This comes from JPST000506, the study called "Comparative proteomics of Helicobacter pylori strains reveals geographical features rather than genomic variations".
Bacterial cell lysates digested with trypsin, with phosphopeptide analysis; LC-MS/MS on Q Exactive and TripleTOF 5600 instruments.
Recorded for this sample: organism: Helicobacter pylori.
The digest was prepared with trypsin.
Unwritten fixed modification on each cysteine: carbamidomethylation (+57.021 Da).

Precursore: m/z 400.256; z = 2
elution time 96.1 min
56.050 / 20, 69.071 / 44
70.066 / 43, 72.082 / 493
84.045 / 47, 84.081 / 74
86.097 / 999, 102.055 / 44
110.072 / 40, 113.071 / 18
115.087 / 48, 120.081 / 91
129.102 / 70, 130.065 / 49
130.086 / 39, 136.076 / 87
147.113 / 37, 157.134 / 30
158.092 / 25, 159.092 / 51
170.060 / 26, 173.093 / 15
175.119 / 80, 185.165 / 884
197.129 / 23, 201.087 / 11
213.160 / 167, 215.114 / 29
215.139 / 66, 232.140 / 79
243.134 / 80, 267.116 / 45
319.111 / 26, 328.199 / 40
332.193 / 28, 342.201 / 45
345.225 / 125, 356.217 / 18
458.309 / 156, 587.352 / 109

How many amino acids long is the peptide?
It has 7 residues.

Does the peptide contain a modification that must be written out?
No modification to report.

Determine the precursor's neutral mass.
Result 798.497 Da; calc: (m/z − 1.00728) × 2.

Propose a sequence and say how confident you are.
1. VIEILGR (very strong)

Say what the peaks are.
ion	m/z
imm. V	72.082
imm. E-H2O	84.045
imm. L/I	86.097
imm. E	102.055
y1-NH3	158.092
y1	175.119
a2	185.165
b2	213.160
y2-NH3	215.114
internal-IE-CO	215.139
y2	232.140
internal-IE	243.134
y3-NH3	328.199
b3	342.201
y3	345.225
internal-IEI	356.217
y4	458.309
y5	587.352

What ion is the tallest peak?
m/z 86.097 is labelled imm. L/I, which refers to the immonium ion of leucine or isoleucine.